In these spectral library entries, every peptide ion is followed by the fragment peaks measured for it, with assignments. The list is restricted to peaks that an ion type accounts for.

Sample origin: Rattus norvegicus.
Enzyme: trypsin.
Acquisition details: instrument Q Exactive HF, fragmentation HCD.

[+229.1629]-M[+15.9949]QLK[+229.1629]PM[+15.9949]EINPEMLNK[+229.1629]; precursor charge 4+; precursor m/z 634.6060
104.053	16	Imm-M
230.170	91	whole tag
358.142	9	internal-PEM
374.139	17	internal-PM[+15.9949]E
376.276	86	y1
473.292	11	y2-NH3
480.774	6	y6++
488.307	100	b4++
490.320	98	y2
601.265	14	internal-PM[+15.9949]EIN
603.403	59	y3
610.351	10	b6++
674.876	19	b7++
717.418	9	y4-NH3
731.414	19	b8++
734.443	61	y4
788.437	64	b9++
845.483	7	y5-H2O
901.488	19	b11++
960.532	10	y6
Assignment confidence: 99%

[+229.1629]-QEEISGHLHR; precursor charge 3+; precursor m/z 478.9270
101.071	7	Imm-Q
102.056	14	Imm-E
110.072	61	Imm-H
112.087	18	Imm-R-NH3
158.093	31	y1-NH3
175.119	100	y1
176.120	5	y1 isotope
230.170	48	whole tag
281.664	10	y4++
310.173	4	y5++
353.687	5	y6++
358.225	6	b1
395.204	79	internal-ISGH
425.263	13	y3
472.922	4	p-H2O+++
487.271	17	b2
562.322	8	y4
588.319	7	a3
616.316	43	b3
619.345	9	y5
689.348	4	y6-NH3
706.376	22	y6
729.390	6	b4
816.418	4	b5
873.454	11	b6
Assignment confidence: 99%

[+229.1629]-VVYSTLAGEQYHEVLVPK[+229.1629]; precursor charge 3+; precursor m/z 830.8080
101.071	4	Imm-Q
110.072	31	Imm-H
136.076	13	Imm-Y
187.072	4	internal-GE
230.171	41	whole tag
267.108	4	internal-HE
301.245	4	a1
329.238	11	b1
366.180	4	internal-HEV
376.276	40	y1
428.308	6	b2
473.330	100	y2
572.399	21	y3
678.403	4	b4
685.485	19	y4
779.450	7	b5
784.555	15	y5
789.407	15	b12++
825.129	7	p-NH3+++
853.937	31	b13++
892.524	11	b6
903.472	19	b14++
913.591	13	y6
960.008	12	b15++
963.569	10	b7
1009.543	6	b16++
1020.593	5	b8
1050.656	5	y7
1149.648	8	b9
1277.693	9	b10
1440.762	10	b11
Assignment confidence: 99%

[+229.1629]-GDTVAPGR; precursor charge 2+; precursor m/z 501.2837
112.087	22	Imm-R-NH3
157.109	6	y1-H2O
158.092	25	y1-NH3
175.119	100	y1
230.171	89	whole tag
312.167	72	y3-NH3
329.194	23	y3
383.202	7	y4-NH3
400.224	11	y4
402.214	46	b2
492.282	26	p-H2O++
499.301	8	y5
503.265	18	b3
600.347	53	y6
602.336	46	b4
645.379	11	a5
673.376	88	b5
827.438	17	b7
Assignment confidence: 95%

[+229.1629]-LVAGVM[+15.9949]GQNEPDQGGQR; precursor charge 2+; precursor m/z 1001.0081
175.119	10	y1
230.170	17	whole tag
315.259	10	a1
343.254	25	b1
414.328	6	a2
417.220	4	y4
442.323	27	b2
513.362	21	b3
528.255	3	y5-NH3
545.280	44	y5
570.382	10	b4
641.454	17	a5
669.452	15	b5
752.490	6	b6-CH4SO
757.357	21	y7
816.489	3	b6
886.398	3	y8
937.572	5	b8-CH4SO
969.009	100	p-CH4SO++
992.505	6	p-NH3++
1180.649	7	b10-CH4SO
1185.521	7	y11
1244.651	7	b10
1268.565	6	y12-CH4SO
1332.566	3	y12
1392.732	8	b12-CH4SO
1456.726	5	b12
1488.656	4	y14
1495.690	6	y15-CH4SO
1559.695	6	y15
1594.750	6	y16-CH4SO
Assignment confidence: 99%

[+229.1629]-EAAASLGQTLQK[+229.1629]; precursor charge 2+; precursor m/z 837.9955
101.072	11	Imm-Q
230.171	100	whole tag
331.220	11	a1
359.212	36	b1
376.277	66	y1
430.251	25	b2
501.286	33	b3
504.336	29	y2
572.323	30	b4
617.424	15	y3
659.359	25	b5
718.473	15	y4
754.437	7	b6-H2O
772.445	19	b6
828.992	17	p-H2O++
829.483	39	p-NH3++
903.551	30	y6
957.535	13	b8
1016.625	13	y7
1058.566	10	b9
1103.675	19	y8
1153.625	6	b10-H2O
1171.656	9	b10
1174.719	17	y9
1245.751	12	y10
1299.716	8	b11
1300.730	9	b11 isotope
1316.791	9	y11
Assignment confidence: 99%